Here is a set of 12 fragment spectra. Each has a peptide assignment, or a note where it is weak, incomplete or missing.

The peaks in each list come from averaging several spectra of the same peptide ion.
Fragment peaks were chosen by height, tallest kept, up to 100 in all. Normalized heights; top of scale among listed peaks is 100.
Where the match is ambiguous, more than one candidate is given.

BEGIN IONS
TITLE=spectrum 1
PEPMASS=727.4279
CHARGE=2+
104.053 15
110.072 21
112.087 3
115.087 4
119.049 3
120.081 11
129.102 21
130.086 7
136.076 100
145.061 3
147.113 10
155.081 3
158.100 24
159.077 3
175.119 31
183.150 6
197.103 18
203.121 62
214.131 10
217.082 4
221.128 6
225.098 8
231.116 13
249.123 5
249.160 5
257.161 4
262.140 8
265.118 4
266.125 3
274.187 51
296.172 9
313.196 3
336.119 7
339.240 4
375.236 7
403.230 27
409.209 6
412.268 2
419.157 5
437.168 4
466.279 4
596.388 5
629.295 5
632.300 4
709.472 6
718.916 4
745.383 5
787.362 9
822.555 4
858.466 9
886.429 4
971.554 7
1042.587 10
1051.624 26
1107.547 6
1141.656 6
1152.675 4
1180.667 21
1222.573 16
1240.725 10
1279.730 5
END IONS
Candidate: GRVVAILLNDEVR
P(correct): 0.99
Peak labels: 112.087 (R-NH3 immonium); 175.119 (y1); 197.103 (b2-NH3); 214.131 (b2); 257.161 (y2-NH3); 274.187 (y2); 296.172 (b3-NH3); 313.196 (b3); 403.230 (y3); 412.268 (b4); 466.279 (b5-NH3); 596.388 (b6); 632.300 (y5); 709.472 (b7); 718.916 (parent-NH3^2); 745.383 (y6); 822.555 (b8); 858.466 (y7); 971.554 (y8); 1042.587 (y9); 1051.624 (b10); 1141.656 (y10); 1152.675 (a11); 1180.667 (b11); 1240.725 (y11); 1279.730 (b12)

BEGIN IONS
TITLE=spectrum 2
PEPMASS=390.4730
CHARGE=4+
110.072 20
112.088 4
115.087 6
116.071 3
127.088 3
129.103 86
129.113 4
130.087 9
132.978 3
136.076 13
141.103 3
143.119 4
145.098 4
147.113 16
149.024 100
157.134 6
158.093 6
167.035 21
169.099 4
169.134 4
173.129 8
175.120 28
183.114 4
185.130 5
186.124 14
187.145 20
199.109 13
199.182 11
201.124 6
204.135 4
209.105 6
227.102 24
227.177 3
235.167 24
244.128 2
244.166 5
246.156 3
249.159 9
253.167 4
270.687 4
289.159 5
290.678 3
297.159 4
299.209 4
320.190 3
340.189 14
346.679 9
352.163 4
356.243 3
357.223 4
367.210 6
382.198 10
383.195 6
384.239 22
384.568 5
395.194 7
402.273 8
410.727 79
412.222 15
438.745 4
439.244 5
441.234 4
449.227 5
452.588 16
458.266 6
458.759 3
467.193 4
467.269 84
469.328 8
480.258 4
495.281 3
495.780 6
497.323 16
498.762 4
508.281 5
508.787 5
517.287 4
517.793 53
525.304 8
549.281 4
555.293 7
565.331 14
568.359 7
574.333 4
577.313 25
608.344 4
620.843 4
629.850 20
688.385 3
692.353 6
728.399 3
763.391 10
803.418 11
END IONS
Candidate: GKPELTLSRPYAAR
P(correct): 0.99
Peak labels: 112.088 (R-NH3 immonium); 129.113 (R immonium); 136.076 (Y immonium); 158.093 (y1-NH3); 169.099 (b2-NH3); 175.120 (y1); 186.124 (b2); 246.156 (y2); 289.159 (y5^2); 340.189 (int PEL); 357.223 (int LSR); 367.210 (y6^2); 395.194 (b4-NH3); 410.727 (y7^2); 412.222 (b4); 441.234 (int PELT); 458.266 (y8-H2O^2); 458.759 (y8-NH3^2); 467.269 (y8^2); 480.258 (y4); 508.281 (b5-NH3); 508.787 (y9-H2O^2); 517.793 (y9^2); 525.304 (b5); 565.331 (y10-H2O^2); 574.333 (y10^2); 577.313 (y5); 608.344 (b6-H2O); 629.850 (y11-H2O^2); 803.418 (y7-NH3)

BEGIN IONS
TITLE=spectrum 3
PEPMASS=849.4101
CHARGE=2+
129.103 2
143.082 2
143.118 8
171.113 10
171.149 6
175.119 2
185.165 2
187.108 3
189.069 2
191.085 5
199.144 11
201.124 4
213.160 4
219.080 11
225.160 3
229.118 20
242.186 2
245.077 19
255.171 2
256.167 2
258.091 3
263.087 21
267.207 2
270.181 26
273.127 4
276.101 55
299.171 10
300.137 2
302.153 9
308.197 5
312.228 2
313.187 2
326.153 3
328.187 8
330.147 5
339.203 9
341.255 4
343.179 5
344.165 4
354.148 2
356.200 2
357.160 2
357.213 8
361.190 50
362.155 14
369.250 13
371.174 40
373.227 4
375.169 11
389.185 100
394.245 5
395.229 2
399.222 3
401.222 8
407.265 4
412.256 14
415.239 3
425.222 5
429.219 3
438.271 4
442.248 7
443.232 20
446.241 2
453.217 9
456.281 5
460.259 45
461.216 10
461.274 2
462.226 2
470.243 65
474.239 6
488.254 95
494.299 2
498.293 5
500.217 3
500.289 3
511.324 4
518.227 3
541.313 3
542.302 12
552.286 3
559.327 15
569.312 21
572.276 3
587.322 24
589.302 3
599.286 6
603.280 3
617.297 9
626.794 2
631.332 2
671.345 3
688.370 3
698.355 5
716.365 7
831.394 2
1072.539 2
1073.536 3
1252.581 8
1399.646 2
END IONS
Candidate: GIQFPTSQQASEYNK
P(correct): 0.60
Peak labels: 129.103 (y1-H2O); 143.118 (a2); 171.113 (b2); 299.171 (b3); 446.241 (b4); 626.794 (y11^2); 1252.581 (y11); 1399.646 (y12)

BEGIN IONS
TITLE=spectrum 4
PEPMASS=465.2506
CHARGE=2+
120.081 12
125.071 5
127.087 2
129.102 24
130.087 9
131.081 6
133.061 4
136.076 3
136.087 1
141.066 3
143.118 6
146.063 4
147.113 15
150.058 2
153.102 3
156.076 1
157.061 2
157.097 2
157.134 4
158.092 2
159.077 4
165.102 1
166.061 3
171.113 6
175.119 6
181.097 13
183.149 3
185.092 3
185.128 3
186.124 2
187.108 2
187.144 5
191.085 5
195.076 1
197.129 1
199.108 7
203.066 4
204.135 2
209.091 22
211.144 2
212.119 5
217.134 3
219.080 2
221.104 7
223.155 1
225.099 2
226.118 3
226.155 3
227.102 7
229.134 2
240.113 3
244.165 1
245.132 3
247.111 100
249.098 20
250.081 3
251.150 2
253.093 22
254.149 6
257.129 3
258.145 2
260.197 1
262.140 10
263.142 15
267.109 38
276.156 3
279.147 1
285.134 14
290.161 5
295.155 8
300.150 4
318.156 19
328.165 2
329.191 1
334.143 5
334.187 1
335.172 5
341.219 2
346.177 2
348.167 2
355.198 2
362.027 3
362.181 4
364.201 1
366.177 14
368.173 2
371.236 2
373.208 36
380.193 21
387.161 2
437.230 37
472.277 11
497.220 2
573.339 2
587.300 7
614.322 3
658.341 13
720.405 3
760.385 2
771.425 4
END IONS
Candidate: GTLADVPEK
P(correct): 0.99
Peak labels: 129.102 (y1-H2O); 130.087 (y1-NH3); 131.081 (a2); 141.066 (b2-H2O); 147.113 (y1); 159.077 (b2); 244.165 (a3); 254.149 (b3-H2O); 258.145 (y2-H2O); 276.156 (y2); 355.198 (y3-H2O); 373.208 (y3); 472.277 (y4); 587.300 (y5); 658.341 (y6); 771.425 (y7)

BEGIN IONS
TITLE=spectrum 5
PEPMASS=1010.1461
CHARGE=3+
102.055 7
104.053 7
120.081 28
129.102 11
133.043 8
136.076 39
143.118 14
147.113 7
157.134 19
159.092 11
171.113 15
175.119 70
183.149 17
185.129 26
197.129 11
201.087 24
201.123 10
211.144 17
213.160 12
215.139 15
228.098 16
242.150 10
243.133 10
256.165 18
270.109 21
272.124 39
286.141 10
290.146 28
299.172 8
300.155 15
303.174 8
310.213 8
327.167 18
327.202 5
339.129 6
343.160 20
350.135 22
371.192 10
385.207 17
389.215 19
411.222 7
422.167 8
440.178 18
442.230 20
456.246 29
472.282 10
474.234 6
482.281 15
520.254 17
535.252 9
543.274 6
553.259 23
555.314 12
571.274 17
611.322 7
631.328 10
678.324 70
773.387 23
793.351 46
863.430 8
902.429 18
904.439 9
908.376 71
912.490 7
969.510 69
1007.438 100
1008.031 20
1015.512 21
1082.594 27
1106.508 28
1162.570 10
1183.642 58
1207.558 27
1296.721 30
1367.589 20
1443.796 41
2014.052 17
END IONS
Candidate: GTSVFSGQVGELVASELC(+57.02)TVVDDGTMVDR
P(correct): 0.90
Peak labels: 102.055 (E immonium); 104.053 (M immonium); 120.081 (F immonium); 133.043 (C(cam) immonium); 175.119 (y1); 228.098 (b3-H2O); 286.141 (int VGE); 290.146 (y2); 300.155 (int GEL); 327.167 (b4-H2O); 389.215 (y3); 474.234 (b5-H2O); 520.254 (y4); 678.324 (y6); 793.351 (y7); 863.430 (b9); 902.429 (b10-H2O); 908.376 (y8); 1007.438 (y9); 1106.508 (y10); 1162.570 (b12); 1207.558 (y11); 1367.589 (y12)

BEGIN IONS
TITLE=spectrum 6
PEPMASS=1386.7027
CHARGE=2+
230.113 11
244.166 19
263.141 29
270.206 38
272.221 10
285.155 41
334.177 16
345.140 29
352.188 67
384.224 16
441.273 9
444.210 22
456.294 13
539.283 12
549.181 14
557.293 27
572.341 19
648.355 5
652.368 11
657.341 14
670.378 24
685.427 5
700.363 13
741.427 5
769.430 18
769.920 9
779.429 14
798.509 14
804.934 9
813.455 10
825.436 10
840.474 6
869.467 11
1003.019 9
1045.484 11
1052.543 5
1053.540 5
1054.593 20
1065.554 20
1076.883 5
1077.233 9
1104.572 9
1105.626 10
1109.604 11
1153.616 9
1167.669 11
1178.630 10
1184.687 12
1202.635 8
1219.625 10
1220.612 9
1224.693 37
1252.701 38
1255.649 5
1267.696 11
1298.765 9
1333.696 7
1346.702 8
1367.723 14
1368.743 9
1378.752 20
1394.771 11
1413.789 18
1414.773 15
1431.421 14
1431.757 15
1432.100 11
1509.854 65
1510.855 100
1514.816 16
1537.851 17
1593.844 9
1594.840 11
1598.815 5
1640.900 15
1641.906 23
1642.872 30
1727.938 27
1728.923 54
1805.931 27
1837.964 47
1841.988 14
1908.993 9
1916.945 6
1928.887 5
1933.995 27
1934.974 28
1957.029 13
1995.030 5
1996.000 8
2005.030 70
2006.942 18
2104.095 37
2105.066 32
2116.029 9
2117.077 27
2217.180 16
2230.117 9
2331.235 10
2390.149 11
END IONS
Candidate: GVQVC(+57.02)IC(+57.02)DISMPDISGLELLSQLPK
P(correct): 0.90
Peak labels: 244.166 (y2); 285.155 (b3); 384.224 (b4); 572.341 (y5); 657.341 (b6); 685.427 (y6); 798.509 (y7); 1045.484 (b9); 1167.669 (y11-NH3); 1184.687 (y11); 1394.771 (y13-H2O); 1509.854 (y14); 1510.855 (y14 13C); 1640.900 (y15); 1641.906 (y15 13C); 1727.938 (y16); 1728.923 (y16 13C)

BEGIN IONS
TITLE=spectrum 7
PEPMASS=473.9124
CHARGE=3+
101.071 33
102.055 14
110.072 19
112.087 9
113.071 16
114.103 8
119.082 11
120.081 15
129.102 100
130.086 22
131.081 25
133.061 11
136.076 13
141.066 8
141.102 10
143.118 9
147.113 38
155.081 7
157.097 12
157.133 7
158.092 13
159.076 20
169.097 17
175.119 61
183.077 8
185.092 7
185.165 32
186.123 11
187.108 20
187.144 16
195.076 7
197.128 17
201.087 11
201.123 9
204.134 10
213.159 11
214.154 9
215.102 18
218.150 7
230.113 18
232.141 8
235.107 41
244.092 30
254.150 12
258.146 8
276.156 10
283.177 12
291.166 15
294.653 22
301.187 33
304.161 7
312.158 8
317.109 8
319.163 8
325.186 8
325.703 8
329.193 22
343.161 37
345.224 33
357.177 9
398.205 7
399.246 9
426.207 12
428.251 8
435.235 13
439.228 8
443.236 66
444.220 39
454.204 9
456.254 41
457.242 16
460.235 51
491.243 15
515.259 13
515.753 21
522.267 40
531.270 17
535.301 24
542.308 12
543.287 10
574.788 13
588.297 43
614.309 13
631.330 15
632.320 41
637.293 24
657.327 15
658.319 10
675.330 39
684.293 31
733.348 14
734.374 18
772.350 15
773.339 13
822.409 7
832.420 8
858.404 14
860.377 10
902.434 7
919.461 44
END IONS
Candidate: GTLTQPGKN(+0.98)SPYR
P(correct): 0.99
Peak labels: 101.071 (Q immonium); 112.087 (R-NH3 immonium); 131.081 (a2); 136.076 (Y immonium); 141.066 (b2-H2O); 158.092 (y1-NH3); 159.076 (b2); 175.119 (y1); 254.150 (b3-H2O); 283.177 (int PGK); 398.205 (int PGKN(+0.98)); 435.235 (y3); 460.235 (y8^2); 515.259 (y9-H2O^2); 515.753 (y9-NH3^2); 522.267 (y4); 574.788 (y10^2); 614.309 (b12-H2O^2); 631.330 (y11^2); 637.293 (y5); 822.409 (y7); 902.434 (y8-NH3); 919.461 (y8)

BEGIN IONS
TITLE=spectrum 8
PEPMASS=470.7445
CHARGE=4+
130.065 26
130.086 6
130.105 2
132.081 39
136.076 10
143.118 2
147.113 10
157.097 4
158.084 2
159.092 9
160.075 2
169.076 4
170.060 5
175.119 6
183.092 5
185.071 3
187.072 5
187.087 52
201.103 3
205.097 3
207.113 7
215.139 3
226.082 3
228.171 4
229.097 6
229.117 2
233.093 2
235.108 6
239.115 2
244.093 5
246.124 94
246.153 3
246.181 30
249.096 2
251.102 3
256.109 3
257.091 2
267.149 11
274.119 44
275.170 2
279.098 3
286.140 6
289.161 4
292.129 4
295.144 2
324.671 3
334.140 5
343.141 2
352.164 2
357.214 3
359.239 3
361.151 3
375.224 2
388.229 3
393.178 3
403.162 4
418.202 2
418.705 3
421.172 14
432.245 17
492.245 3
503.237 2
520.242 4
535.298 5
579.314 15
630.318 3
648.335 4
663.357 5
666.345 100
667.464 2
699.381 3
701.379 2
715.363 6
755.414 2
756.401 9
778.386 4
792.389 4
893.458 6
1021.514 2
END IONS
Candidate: GVFFGLTHQHGPNELAR
P(correct): 0.90
Peak labels: 157.097 (b2); 175.119 (y1); 246.153 (y2); 359.239 (y3); 630.318 (y11^2); 699.381 (y6); 715.363 (y13^2); 756.401 (y7); 893.458 (y8); 1021.514 (y9)

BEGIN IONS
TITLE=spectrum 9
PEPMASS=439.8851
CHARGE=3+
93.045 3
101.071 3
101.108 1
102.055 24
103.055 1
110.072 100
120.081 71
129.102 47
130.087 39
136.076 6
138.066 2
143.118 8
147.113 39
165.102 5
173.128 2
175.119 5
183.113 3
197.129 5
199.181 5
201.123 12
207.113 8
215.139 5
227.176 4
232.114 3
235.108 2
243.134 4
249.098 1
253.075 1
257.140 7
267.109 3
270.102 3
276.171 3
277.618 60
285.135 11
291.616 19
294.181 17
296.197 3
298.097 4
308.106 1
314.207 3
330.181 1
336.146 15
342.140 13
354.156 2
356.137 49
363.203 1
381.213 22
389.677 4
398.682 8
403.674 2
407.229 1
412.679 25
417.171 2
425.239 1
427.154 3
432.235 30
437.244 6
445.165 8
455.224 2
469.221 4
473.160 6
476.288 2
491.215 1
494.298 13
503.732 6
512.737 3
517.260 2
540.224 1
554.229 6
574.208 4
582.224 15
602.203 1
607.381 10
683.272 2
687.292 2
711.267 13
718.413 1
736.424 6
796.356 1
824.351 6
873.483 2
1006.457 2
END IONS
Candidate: HFC(+57.02)HELLSFK
P(correct): 0.99
Peak labels: 101.108 (K immonium); 102.055 (E immonium); 110.072 (H immonium); 120.081 (F immonium); 129.102 (y1-H2O); 130.087 (y1-NH3); 147.113 (y1); 173.128 (int LS-CO); 183.113 (int LS-H2O); 199.181 (int LL-CO); 201.123 (int LS); 207.113 (int SF-CO); 215.139 (int EL-CO); 227.176 (int LL); 235.108 (int SF); 243.134 (int EL); 249.098 (int HE-H2O); 257.140 (a2); 267.109 (int HE); 270.102 (int C(+57.02)H-CO); 276.171 (y2-H2O); 285.135 (b2); 291.616 (b4^2); 294.181 (y2); 296.197 (int LLS-H2O); 298.097 (int C(+57.02)H); 308.106 (int FC(+57.02)); 314.207 (int LLS); 356.137 (b5^2); 363.203 (y3-H2O); 381.213 (y3); 403.674 (b6-H2O^2); 412.679 (b6^2); 417.171 (a3); 427.154 (b3-H2O); 437.244 (y7^2); 445.165 (b3); 469.221 (b7^2); 476.288 (y4-H2O); 494.298 (y4); 503.732 (b8-H2O^2); 512.737 (b8^2); 517.260 (y8^2); 540.224 (int C(+57.02)HEL); 554.229 (a4); 574.208 (int FC(+57.02)HE); 582.224 (b4); 607.381 (y5); 683.272 (a5); 711.267 (b5); 718.413 (y6-H2O); 736.424 (y6); 796.356 (a6); 824.351 (b6); 873.483 (y7); 1006.457 (b8-H2O)

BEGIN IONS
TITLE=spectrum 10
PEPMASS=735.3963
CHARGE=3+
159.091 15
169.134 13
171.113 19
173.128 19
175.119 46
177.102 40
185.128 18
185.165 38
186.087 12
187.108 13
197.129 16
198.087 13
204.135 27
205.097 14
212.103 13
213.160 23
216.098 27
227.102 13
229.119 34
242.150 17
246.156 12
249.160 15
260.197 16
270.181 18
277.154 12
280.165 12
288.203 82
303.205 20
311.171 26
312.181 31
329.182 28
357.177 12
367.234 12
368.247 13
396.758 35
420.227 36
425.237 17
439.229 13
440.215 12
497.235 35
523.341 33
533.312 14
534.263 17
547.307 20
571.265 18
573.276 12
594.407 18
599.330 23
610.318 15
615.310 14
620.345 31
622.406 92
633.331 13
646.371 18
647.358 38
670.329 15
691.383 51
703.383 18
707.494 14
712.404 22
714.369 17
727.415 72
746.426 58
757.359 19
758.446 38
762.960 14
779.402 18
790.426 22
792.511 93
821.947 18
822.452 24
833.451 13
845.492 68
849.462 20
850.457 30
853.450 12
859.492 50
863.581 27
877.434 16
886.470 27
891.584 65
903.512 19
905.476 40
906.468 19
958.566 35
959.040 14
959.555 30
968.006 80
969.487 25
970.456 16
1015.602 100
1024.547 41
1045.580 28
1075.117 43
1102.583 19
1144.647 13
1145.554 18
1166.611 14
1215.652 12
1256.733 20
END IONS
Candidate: GVIYEARPNVTVDVASLC(+57.02)LK
P(correct): 0.99
Peak labels: 260.197 (y2); 270.181 (b3); 420.227 (y3); 533.312 (y4); 615.310 (b6-H2O); 620.345 (y5); 633.331 (b6); 691.383 (y6); 821.947 (y15^2); 822.452 (y15^2 13C); 886.470 (b8); 905.476 (y8); 906.468 (y8 13C); 968.006 (y17^2); 1024.547 (y18^2); 1102.583 (parent^2)

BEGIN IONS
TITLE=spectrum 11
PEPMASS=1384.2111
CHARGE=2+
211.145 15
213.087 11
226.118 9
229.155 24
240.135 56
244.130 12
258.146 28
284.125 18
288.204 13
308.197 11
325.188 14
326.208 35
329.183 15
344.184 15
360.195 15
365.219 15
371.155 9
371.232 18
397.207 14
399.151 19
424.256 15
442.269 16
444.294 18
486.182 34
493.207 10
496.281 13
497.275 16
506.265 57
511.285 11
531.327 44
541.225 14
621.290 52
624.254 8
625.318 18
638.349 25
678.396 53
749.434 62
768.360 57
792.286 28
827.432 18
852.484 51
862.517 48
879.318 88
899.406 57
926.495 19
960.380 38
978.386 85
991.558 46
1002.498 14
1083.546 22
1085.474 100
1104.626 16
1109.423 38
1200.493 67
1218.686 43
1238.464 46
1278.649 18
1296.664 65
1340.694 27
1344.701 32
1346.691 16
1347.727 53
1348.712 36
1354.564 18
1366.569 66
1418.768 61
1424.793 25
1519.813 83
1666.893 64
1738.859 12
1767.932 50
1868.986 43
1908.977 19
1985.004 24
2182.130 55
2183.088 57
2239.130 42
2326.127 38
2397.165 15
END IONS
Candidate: GTVLASGPTDTTFTAENLELAFSGVLR
P(correct): 0.99
Peak labels: 226.118 (int SGV-H2O); 240.135 (b3-H2O); 244.130 (int SGV); 258.146 (b3); 288.204 (y2); 329.183 (int LASG); 371.155 (int GPTD); 371.232 (b4); 424.256 (b5-H2O); 442.269 (b5); 444.294 (y4); 511.285 (b6-H2O); 531.327 (y5); 678.396 (y6); 749.434 (y7); 862.517 (y8); 991.558 (y9); 1083.546 (b12-H2O); 1218.686 (y11); 1296.664 (y25-NH3^2); 1346.691 (y26-H2O^2); 1347.727 (y12); 1348.712 (y12 13C); 1418.768 (y13); 1519.813 (y14); 1666.893 (y15); 1767.932 (y16); 1868.986 (y17); 2182.130 (y20); 2239.130 (y21)

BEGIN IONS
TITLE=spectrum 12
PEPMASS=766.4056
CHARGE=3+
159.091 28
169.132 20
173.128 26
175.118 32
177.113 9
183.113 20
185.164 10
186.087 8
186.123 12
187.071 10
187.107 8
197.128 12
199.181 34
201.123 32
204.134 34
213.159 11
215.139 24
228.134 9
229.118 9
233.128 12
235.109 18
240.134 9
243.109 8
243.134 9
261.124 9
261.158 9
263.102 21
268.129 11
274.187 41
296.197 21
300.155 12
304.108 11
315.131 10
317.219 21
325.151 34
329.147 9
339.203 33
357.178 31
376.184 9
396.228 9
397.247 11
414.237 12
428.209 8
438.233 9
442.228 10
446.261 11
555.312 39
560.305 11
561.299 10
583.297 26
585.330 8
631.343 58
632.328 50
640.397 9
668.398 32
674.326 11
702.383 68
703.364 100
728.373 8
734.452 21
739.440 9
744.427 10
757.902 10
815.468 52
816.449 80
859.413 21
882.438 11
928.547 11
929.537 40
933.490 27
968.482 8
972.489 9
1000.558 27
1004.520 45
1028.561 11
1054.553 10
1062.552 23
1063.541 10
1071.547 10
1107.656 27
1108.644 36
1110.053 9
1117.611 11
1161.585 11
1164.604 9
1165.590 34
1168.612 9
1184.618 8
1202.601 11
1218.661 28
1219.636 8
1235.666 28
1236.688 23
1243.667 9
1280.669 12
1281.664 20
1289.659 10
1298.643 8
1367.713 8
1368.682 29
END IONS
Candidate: GIGDVLIAWENEALLAAN(+0.98)ELGK
P(correct): 0.98
Peak labels: 159.091 (W immonium); 186.123 (y2-H2O); 187.107 (y2-NH3); 204.134 (y2); 228.134 (b3); 300.155 (int ELG); 315.131 (int NEA); 317.219 (y3); 325.151 (b4-H2O); 414.237 (a5); 428.209 (int NEAL); 442.228 (b5); 446.261 (y4); 555.312 (b6); 561.299 (y5); 632.328 (y6); 640.397 (a7); 668.398 (b7); 703.364 (y7); 739.440 (b8); 816.449 (y8); 929.537 (y9); 1000.558 (y10); 1054.553 (b10); 1168.612 (b11); 1243.667 (y12); 1368.682 (b13)

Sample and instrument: Species: Escherichia coli. Fragmentation was carried out by HCD.